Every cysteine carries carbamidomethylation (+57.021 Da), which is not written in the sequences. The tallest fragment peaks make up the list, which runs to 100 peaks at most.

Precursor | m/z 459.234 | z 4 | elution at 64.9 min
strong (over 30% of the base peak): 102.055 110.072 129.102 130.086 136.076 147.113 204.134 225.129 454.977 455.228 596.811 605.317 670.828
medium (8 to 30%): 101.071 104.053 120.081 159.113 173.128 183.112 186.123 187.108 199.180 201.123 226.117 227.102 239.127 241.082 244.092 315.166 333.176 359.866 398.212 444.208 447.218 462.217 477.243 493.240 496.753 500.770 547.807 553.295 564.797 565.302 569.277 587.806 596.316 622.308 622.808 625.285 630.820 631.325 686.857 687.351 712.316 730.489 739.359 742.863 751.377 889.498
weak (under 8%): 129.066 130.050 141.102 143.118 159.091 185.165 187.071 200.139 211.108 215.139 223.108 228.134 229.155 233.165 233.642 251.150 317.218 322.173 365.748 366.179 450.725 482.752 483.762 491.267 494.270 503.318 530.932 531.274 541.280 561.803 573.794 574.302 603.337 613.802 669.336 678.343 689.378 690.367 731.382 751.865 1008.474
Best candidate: KDLHMERVISYEEGK
Conf.: 0.99
Chemical formula: C79H128N22O26S
Bond coverage: 10 of 14
Organism: Homo sapiens
Peak labels: y1 = 147.113; y2 = 204.134; y3 = 333.176; y4 = 462.217; y5 = 625.285; y6 = 712.316; y11^2 = 670.828; y12^2 = 739.359; y12^3 = 493.240; y13^3 = 530.932; y14^3 = 569.277; b4 = 494.270; b9^2 = 561.803; b10^2 = 605.317; b11^2 = 686.857; b12^2 = 751.377; y1-H2O = 129.102; y1-NH3 = 130.086; y2-H2O = 186.123; y2-NH3 = 187.108; y3-H2O = 315.166; y4-H2O = 444.208; b2-H2O = 226.117; b2-NH3 = 227.102; b4-NH3 = 477.243; b4-NH3^2 = 239.127; b7-NH3^2 = 447.218; b8-NH3^2 = 496.753; b9-NH3^2 = 553.295; b10-H2O^2 = 596.316; b10-NH3^2 = 596.811; b11-NH3^2 = 678.343; b12-NH3^2 = 742.863; precursor-NH3^4 = 454.977; int. IS-CO = 173.128; int. IS-H2O = 183.112; int. EG = 187.071; int. IS = 201.123; int. LH = 251.150; int. DLH = 366.179; imm. E = 102.055; imm. M = 104.053; imm. H = 110.072; imm. Y = 136.076; precursor-NH3^4 iso1 = 455.228

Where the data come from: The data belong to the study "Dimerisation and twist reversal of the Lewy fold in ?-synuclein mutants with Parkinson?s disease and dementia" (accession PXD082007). Derived from Homo sapiens. Sample conditions: material: brain; extract: sarkosyl-insoluble fraction; method: label-free LC-MS/MS, Q Exactive Plus. Peptides were produced with trypsin as the protease. Method used for fragmentation: HCD.